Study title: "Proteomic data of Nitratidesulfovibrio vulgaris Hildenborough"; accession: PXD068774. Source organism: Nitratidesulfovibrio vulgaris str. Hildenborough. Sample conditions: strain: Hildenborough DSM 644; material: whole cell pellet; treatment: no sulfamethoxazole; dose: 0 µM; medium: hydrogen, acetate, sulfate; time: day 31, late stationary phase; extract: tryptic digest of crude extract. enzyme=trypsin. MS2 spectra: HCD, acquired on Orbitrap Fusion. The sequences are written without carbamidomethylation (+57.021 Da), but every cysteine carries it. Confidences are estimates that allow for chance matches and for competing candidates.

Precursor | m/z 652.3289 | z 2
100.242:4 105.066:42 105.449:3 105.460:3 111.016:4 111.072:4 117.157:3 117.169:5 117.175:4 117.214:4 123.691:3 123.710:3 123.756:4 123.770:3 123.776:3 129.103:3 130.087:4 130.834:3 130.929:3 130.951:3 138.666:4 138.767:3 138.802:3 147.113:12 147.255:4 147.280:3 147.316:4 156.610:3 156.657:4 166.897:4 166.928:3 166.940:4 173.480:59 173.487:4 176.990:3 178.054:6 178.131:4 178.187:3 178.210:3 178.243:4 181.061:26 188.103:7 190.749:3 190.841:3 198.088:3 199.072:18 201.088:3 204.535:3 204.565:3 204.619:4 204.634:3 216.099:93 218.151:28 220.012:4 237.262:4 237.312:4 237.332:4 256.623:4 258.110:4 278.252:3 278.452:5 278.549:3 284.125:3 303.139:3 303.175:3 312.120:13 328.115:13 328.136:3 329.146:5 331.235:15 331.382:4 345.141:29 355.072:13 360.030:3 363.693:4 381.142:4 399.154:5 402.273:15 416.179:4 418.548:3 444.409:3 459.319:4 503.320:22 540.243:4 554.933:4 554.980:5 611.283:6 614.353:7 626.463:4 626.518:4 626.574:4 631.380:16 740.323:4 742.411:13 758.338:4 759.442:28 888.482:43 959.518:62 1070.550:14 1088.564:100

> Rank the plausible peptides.
SQEAEQQTALAK (firm)

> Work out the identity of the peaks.
y1 147.11
y2 218.15
y3 331.24
y4 402.27
y5 503.32
y6 631.38
y7 759.44
y8 888.48
y9 959.52
y10 1088.56
b2 216.10
b3 345.14
b4 416.18
y1-H2O 129.10
y1-NH3 130.09
y6-NH3 614.35
y7-NH3 742.41
y10-H2O 1070.55
b2-H2O 198.09
b2-NH3 199.07
b3-NH3 328.12
b4-NH3 399.15
a2 188.10
int. EA 201.09
int. QE 258.11
int. QEA 329.15

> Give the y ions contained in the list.
y1, y2, y3, y4, y5, y6, y7, y8, y9 and y10.